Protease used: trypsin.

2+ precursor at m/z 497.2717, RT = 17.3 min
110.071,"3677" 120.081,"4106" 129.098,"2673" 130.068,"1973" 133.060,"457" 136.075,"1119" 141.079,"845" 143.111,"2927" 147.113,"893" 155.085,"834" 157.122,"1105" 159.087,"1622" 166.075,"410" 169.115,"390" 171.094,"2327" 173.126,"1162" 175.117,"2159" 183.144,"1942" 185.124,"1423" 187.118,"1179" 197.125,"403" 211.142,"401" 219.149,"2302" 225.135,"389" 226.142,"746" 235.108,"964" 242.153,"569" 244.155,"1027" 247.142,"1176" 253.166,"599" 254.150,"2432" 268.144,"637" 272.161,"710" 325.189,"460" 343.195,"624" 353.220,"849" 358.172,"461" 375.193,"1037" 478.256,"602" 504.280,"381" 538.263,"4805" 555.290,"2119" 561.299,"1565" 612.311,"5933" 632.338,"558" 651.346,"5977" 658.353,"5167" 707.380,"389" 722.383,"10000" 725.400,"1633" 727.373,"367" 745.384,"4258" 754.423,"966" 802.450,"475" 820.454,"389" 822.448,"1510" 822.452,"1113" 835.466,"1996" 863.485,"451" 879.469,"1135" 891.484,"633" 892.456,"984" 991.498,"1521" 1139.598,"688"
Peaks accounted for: 175.117 [y1 +R], 375.193 [y3 +AE], 538.263 [y4 +Y], 651.346 [y5 +L], 722.383 [y6 +A], 835.466 [y7 +I], 272.161 [b3 +GTI], 343.195 [b4 +A], 358.172 [y3-NH3], 254.150 [b3-H2O], 325.189 [b4-H2O], 136.075 [immonium Y]
Rank 1: GTIALYAER - very high, 99%
Mass error: -0.2 ppm
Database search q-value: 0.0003
Neutral mass: 992.529 Da
Order not shown by the fragments: G1-T2, A7-E8